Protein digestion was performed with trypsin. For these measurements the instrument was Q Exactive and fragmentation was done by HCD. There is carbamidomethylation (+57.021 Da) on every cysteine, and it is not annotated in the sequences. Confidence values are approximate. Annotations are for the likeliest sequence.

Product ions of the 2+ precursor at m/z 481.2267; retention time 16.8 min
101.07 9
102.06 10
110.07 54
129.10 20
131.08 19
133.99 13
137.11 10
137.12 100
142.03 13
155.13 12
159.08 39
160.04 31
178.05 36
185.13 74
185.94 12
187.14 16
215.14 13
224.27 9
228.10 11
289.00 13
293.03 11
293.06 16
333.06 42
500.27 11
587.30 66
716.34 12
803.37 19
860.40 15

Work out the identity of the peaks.
185.13 y1
500.27 y4
587.30 y5
716.34 y6
803.37 y7
860.40 y8
159.08 b2
228.10 b3-H2O
131.08 a2
102.06 imm E

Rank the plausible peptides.
TGSESSIDR[+10.0083], secure

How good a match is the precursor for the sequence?
By calculation the m/z is 481.2267, which means an error of +0.1 ppm.

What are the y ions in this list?
y1, y4, y5, y6, y7 and y8.

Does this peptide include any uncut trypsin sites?
None.